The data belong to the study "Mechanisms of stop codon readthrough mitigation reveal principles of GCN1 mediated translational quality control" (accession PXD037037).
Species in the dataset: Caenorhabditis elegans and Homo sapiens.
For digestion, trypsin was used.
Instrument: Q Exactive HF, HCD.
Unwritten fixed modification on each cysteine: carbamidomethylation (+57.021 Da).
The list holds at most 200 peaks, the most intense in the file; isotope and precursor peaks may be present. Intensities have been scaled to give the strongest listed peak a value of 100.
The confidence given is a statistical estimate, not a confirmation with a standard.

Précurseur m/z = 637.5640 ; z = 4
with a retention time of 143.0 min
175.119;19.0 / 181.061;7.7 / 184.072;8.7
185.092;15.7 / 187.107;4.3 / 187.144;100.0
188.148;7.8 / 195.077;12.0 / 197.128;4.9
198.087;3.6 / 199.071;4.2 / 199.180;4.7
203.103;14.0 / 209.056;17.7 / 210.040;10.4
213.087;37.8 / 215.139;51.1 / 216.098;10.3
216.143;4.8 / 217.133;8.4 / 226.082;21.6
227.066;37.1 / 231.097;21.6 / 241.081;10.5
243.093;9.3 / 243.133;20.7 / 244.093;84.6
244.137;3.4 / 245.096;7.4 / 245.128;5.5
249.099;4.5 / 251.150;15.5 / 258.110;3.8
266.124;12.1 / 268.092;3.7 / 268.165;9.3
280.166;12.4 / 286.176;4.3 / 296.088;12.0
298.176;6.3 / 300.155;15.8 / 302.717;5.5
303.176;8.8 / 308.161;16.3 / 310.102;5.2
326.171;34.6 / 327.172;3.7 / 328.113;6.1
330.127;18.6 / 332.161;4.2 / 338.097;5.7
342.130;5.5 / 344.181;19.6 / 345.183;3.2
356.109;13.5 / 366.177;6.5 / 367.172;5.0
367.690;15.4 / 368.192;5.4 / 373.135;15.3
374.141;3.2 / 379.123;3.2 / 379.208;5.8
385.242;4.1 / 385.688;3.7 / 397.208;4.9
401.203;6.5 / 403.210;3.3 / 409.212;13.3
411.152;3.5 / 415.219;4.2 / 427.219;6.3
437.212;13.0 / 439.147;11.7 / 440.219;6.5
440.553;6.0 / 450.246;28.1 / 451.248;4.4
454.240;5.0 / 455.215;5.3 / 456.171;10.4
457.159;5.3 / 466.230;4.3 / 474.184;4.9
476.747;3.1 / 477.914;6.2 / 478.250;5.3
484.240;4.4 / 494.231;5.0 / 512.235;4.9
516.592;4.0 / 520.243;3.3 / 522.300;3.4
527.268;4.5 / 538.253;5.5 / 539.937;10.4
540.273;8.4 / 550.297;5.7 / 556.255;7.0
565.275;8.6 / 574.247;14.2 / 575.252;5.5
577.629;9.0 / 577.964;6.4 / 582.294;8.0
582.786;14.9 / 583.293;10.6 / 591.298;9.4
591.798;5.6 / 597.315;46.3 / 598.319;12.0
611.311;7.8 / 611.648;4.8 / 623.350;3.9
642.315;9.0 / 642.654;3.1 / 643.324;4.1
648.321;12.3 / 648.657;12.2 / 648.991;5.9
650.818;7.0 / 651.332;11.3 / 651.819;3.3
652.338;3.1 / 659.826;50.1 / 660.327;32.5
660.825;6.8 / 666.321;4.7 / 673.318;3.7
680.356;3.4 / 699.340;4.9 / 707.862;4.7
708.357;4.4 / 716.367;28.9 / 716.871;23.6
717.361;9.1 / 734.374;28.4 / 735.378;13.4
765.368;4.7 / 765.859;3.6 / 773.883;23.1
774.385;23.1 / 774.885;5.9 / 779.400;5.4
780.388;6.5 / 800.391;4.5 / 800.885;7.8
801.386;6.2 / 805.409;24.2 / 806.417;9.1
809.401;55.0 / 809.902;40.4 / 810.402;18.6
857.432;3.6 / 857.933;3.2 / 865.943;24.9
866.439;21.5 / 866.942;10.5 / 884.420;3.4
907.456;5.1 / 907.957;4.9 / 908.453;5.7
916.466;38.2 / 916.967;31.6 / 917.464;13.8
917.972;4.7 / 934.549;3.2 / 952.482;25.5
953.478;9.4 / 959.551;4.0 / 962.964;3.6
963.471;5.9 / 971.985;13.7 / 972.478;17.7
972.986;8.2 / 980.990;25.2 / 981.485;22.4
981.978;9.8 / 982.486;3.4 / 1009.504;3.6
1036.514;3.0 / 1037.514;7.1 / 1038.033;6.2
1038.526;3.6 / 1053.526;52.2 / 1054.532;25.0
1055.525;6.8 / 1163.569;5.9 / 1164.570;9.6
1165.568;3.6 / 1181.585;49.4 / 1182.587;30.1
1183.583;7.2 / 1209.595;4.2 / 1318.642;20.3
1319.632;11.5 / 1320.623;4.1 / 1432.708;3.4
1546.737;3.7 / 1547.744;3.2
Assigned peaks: {"175.119": "y_1", "303.176": "y_2", "450.246": "y_3", "597.315": "y_4", "734.374": "y_5", "367.690": "y_5^2", "805.409": "y_6", "403.210": "y_6^2", "952.482": "y_7", "476.747": "y_7^2", "1053.526": "y_8", "527.268": "y_8^2", "1181.585": "y_9", "591.298": "y_9^2", "1318.642": "y_10", "659.826": "y_10^2", "440.219": "y_10^3", "716.367": "y_11^2", "477.914": "y_11^3", "773.883": "y_12^2", "809.401": "y_13^2", "539.937": "y_13^3", "865.943": "y_14^2", "577.629": "y_14^3", "916.466": "y_15^2", "611.311": "y_15^3", "980.990": "y_16^2", "244.093": "b_2", "373.135": "b_3", "474.184": "b_4", "1163.569": "y_9-H2O", "582.294": "y_9-H2O^2", "582.786": "y_9-NH3^2", "650.818": "y_10-H2O^2", "765.368": "y_12-NH3^2", "800.391": "y_13-H2O^2", "800.885": "y_13-NH3^2", "857.432": "y_14-NH3^2", "907.456": "y_15-H2O^2", "971.985": "y_16-H2O^2", "226.082": "b_2-H2O", "227.066": "b_2-NH3", "356.109": "b_3-NH3", "456.171": "b_4-H2O", "457.159": "b_4-NH3", "216.098": "a_2", "187.144": "internal TL-CO", "197.128": "internal TL-H2O", "203.103": "internal ET-CO", "213.087": "internal ET-H2O", "215.139": "internal TL", "231.097": "internal ET", "243.133": "internal LE", "251.150": "internal LH", "258.110": "internal QE", "266.124": "internal HQ", "268.165": "internal TLA-H2O", "286.176": "internal TLA", "300.155": "internal LAD", "326.171": "internal ETL-H2O", "344.181": "internal ETL", "366.177": "internal DLH", "367.172": "internal HQT", "379.208": "internal LHQ", "401.203": "internal TLAD", "415.219": "internal ETLA", "437.212": "internal ADLH", "188.148": "internal TL-CO isotope", "216.143": "internal TL isotope", "244.137": "internal LE isotope", "245.096": "b_2 isotope", "327.172": "internal ETL-H2O isotope", "345.183": "internal ETL isotope", "368.192": "y_5^2 isotope", "374.141": "b_3 isotope", "440.553": "y_10^3 isotope", "451.248": "y_3 isotope", "478.250": "y_11^3 isotope", "540.273": "y_13^3 isotope", "577.964": "y_14^3 isotope", "583.293": "y_9-NH3^2 isotope", "591.798": "y_9^2 isotope", "598.319": "y_4 isotope", "611.648": "y_15^3 isotope", "660.327": "y_10^2 isotope", "660.825": "y_10^2 2nd isotope", "716.871": "y_11^2 isotope", "735.378": "y_5 isotope", "774.385": "y_12^2 isotope", "774.885": "y_12^2 2nd isotope", "801.386": "y_13-NH3^2 isotope", "806.417": "y_6 isotope", "809.902": "y_13^2 isotope", "810.402": "y_13^2 2nd isotope", "857.933": "y_14-NH3^2 isotope", "866.439": "y_14^2 isotope", "866.942": "y_14^2 2nd isotope", "907.957": "y_15-H2O^2 isotope", "908.453": "y_15-H2O^2 2nd isotope", "916.967": "y_15^2 isotope", "917.464": "y_15^2 2nd isotope", "917.972": "y_15^2 3rd isotope", "953.478": "y_7 isotope", "981.485": "y_16^2 isotope", "981.978": "y_16^2 2nd isotope", "982.486": "y_16^2 3rd isotope", "1054.532": "y_8 isotope", "1182.587": "y_9 isotope", "1183.583": "y_9 2nd isotope"}
Leading candidate: DQETLETLADLHQTFAHFFQR (prob. 99%)
Chemical formula: C114H167N31O36; Calculated monoisotopic mass: 2546.2190 Da; Precursor mass error: +3.1 ppm; Intensity explained: 75%; Backbone bonds with an ion: 19 of 20; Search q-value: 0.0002; Source protein: Probable ADP-dependent glucokinase (C50D2.7, Q86S40); Residues: 97-117; Species: Caenorhabditis elegans; Measured neutral mass: 2546.227 Da